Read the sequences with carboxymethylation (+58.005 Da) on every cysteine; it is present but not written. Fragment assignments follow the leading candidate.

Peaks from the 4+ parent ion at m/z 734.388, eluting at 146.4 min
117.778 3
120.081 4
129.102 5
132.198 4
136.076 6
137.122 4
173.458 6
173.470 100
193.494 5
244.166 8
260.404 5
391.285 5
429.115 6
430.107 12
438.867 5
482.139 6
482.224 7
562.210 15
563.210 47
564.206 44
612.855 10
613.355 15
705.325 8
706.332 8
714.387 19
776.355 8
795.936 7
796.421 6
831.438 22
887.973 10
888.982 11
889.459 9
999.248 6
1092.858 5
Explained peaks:
244.166,y2 +PK
705.325,y6
776.355,y7 +A
889.459,y8 +I
714.387,b14(2+)
831.438,b16(2+) +YA
887.973,b17(2+) +I
129.102,y1-18
136.076,Imm-Y
Matches:
- KSGEKPLLGGSLMEYAILSAIAAM[+15.9949]NEPK (highly likely, 90%)
Modified residues: oxidation on M24; Intensity explained: 22%; Bonds covered: 7 of 27; Source protein: Heterochromatin protein 1-binding protein 3 (HP1BP3, Q5SSJ5); Residues: 330-357; Stretches of unproven order: K1-E14, Y15-A16, L18-A20, A23-E26, P27-K28

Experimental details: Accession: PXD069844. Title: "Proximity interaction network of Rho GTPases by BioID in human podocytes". The sample was sourced from Homo sapiens. Conditions of this sample: material: immortalized podocytes, streptavidin pulldown. The digest was prepared with trypsin. MS/MS acquired on Orbitrap Fusion.